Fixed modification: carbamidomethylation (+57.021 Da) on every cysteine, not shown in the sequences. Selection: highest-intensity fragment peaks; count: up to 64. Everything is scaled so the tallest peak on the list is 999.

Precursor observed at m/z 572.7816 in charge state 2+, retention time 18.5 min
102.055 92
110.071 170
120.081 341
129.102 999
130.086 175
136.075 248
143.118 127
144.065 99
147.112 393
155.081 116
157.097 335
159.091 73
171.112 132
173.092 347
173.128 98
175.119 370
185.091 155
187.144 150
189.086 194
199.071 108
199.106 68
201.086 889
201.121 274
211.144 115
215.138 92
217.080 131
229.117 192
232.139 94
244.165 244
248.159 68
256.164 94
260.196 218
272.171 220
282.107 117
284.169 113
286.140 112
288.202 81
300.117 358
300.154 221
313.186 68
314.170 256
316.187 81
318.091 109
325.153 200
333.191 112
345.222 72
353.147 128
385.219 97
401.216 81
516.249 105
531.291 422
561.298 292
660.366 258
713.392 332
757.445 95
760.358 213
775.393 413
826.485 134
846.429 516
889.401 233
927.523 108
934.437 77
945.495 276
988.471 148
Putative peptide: GVVENDPTWK (confidence 90%)
Modifications: none
Theoretical neutral mass: 1143.5560 Da
Precursor error: -6.5 ppm
Bond coverage: 6 of 9
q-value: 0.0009
Neutral mass: 1143.549 Da
Stretches of unproven order: G1-V2, N5-D6, P7-T8
Peak assignments: y1 = 147.112 | y2 = 333.191 | y4 = 531.291 | y6 = 760.358 | y7 = 889.401 | y8 = 988.471 | b2 = 157.097 | b3 = 256.164 | y1-NH3 = 130.086 | a2 = 129.102 | imm. E = 102.055 | imm. W = 159.091

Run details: The sample was prepared from Arabidopsis thaliana. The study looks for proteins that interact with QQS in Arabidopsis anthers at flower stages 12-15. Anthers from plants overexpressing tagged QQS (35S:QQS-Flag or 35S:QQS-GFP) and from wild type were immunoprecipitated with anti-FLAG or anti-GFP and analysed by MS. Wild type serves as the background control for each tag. Recorded for this sample: material: anthers; time: flower stage 12-15; genotype: QQS overexpression (35S:QQS-Flag); extract: anti-FLAG immunoprecipitation. Proteins were proteolysed with trypsin. Acquired on LTQ with HCD.